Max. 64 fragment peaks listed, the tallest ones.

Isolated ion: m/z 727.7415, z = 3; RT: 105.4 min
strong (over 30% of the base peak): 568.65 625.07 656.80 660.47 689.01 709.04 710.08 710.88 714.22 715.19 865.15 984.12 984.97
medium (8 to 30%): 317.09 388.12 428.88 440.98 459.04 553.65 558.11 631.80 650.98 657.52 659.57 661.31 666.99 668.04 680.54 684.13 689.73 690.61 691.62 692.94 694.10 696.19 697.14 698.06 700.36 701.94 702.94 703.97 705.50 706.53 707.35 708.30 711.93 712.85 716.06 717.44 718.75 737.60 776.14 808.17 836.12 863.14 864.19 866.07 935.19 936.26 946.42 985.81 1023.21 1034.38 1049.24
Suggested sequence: NVPVAAAAAAAAAVVASSMVAAVAK, 99%
Modified residues: none
Calculated mass: 2180.1987 Da
Bonds covered: 6 of 24
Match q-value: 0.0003
Measured neutral mass: 2180.203 Da
Order not shown by the fragments: V4-A9, A10-A21, V23-K25
Fragment assignments: 317.09 -> y3, 388.12 -> y4, 709.04 -> y16²⁺, 936.26 -> y22²⁺, 984.97 -> y23²⁺, 1034.38 -> y24²⁺

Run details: Untargeted LC-MS runs of samples labelled Opuntia (prickly pear cactus), in two groups coded E and EndoR that were acquired on different occasions. Proteins were cut into peptides with trypsin. The method of fragmentation was CID. MS2 resolution: low (0.5 m/z tolerance).